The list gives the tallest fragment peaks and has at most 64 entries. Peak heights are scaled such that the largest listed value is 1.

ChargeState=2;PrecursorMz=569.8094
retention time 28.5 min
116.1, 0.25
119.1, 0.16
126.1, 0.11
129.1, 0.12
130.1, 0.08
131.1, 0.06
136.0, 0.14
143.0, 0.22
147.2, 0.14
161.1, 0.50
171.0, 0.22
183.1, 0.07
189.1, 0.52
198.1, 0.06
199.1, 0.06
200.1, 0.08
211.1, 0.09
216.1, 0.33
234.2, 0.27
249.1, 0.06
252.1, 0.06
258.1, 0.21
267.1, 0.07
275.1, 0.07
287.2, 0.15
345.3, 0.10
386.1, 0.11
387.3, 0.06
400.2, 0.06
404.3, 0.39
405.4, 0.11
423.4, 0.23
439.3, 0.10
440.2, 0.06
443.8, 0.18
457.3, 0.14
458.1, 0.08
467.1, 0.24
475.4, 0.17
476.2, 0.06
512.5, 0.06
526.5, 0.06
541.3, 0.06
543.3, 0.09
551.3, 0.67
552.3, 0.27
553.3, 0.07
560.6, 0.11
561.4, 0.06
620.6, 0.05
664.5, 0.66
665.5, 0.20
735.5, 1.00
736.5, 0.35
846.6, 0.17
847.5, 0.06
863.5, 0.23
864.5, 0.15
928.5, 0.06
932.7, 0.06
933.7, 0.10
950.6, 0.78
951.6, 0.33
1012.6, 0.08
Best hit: STSQAIFGLSK [0.99]
Molecular formula: C50H83N13O17 | Monoisotopic mass: 1137.6030 Da | Precursor error: +1.1 ppm | Cleavages seen: 9 of 10 | From protein: Extracellular solute-binding protein family 1 (Ccel_1133, B8HZZ0) | Measured neutral mass: 1137.604 Da | Order not shown by the fragments: G8-L9
Labelled peaks: y1-H2O+ (129.1) | y1+ (147.2) | a2+ (161.1) | b2-H2O+ (171.0) | b2+ (189.1) | y2-H2O+ (216.1) | y2+ (234.2) | b3-H2O+ (258.1) | y4+ (404.3) | y4+ isotope (405.4) | b5-H2O+ (457.3) | b5+ (475.4) | b5+ isotope (476.2) | y10++ (526.5) | y5+ (551.3) | y5+ isotope (552.3) | prec-H2O++ (560.6) | y6+ (664.5) | y6+ isotope (665.5) | y7+ (735.5) | y7+ isotope (736.5) | y8-NH3+ (846.6) | y8-NH3+ isotope (847.5) | y8+ (863.5) | y8+ isotope (864.5) | y9-H2O+ (932.7) | y9+ (950.6) | y9+ isotope (951.6)

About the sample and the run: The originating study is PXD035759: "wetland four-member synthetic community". Cell pellets lysed in SDS/DTT buffer at 60 °C, TCA/acetone precipitation, filter-aided sample preparation with Trypsin/LysC digestion; 2D-LC-MS/MS, label-free, on an Orbitrap instrument. The sample: organism: Ruminiclostridium cellulolyticum + Desulfovibrio vulgaris + Methanospirillum hungatei + Methanosaeta concilii; strain: H10 + Hildenborough + JF-1 + GP6; material: cells (quad-culture cell pellet); medium: modified VM medium with 10 g/L cellulose. The enzyme used for digestion was trypsin. Setup: LTQ Orbitrap Elite, HCD. MS2 resolution: low (0.5 m/z tolerance).